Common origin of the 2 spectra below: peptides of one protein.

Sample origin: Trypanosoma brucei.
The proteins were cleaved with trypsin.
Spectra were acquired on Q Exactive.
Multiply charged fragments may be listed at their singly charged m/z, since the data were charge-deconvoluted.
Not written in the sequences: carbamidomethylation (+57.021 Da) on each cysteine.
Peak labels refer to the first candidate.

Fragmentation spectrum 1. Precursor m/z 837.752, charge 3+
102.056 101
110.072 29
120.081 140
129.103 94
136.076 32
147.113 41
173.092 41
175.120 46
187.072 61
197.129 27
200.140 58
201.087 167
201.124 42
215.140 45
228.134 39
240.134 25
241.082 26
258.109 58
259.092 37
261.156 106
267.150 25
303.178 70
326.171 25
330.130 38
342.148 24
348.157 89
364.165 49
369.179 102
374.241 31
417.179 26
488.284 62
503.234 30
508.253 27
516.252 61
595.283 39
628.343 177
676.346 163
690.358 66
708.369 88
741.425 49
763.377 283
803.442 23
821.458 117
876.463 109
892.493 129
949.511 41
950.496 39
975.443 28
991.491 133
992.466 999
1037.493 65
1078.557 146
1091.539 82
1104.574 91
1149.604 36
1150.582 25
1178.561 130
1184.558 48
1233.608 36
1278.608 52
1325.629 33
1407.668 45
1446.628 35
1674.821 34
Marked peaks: a(1) at 102.06 | Imm-H at 110.07 | y(1)-H2O at 129.10 | y(1) at 147.11 | a(2) at 215.14 | internal AGE at 258.11 | y(2) at 261.16 | internal EAE at 330.13 | y(3) at 374.24 | y(4) at 488.28 | b(4) at 508.25 | b(5) at 595.28 | y(6) at 676.35 | b(6)-H2O at 690.36 | b(6) at 708.37 | y(7) at 763.38 | b(7)-H2O at 803.44 | b(7) at 821.46 | y(8) at 876.46 | b(8) at 892.49 | b(9) at 949.51 | y(9) at 991.49 | b(10) at 1078.56 | y(10) at 1104.57 | y(11) at 1233.61 | b(13) at 1407.67
Match: EIHQSLLAGEAEELDISGMNINK 0.99

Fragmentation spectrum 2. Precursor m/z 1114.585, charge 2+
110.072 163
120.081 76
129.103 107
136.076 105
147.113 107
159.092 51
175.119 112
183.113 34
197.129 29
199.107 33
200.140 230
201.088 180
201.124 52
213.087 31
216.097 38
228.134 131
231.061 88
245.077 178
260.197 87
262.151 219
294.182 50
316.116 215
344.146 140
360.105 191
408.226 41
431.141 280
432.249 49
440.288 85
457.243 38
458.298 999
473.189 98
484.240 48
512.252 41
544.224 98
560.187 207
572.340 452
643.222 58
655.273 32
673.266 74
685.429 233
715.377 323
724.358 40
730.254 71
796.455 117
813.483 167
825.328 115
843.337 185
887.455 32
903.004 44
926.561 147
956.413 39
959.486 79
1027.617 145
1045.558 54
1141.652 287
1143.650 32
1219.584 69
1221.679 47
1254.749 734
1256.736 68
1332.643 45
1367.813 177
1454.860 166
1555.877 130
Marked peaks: y(1)-H2O at 129.10 | y(1) at 147.11 | internal PT at 199.11 | internal LN-CO at 200.14 | internal EA at 201.09 | a(2) at 201.12 | internal NT at 216.10 | internal LN at 228.13 | internal DD at 231.06 | internal DE at 245.08 | y(2) at 260.20 | internal DEA at 316.12 | b(3) at 344.15 | internal DDE at 360.11 | internal DDEA at 431.14 | y(4)-H2O at 440.29 | internal NTLQ at 457.24 | y(4) at 458.30 | b(4) at 473.19 | b(5) at 544.22 | y(5) at 572.34 | b(6) at 673.27 | y(6) at 685.43 | y(7)-NH3 at 796.46 | y(7) at 813.48 | b(8)-H2O at 843.34 | y(8) at 926.56 | b(9)-H2O at 956.41 | y(9) at 1027.62 | y(10) at 1141.65 | y(11) at 1254.75 | y(12) at 1367.81 | y(13) at 1454.86
Match: IDDEAETSILNTLQLNPTIK 0.99

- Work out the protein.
  Paraflagellar rod component (Tb10.6k15.0810, Q38A18).

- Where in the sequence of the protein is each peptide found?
  EIHQSLLAGEAEELDISGMNINK (134-156), IDDEAETSILNTLQLNPTIK (398-417).

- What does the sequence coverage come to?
  Of 1082 residues, they cover 43 (4%).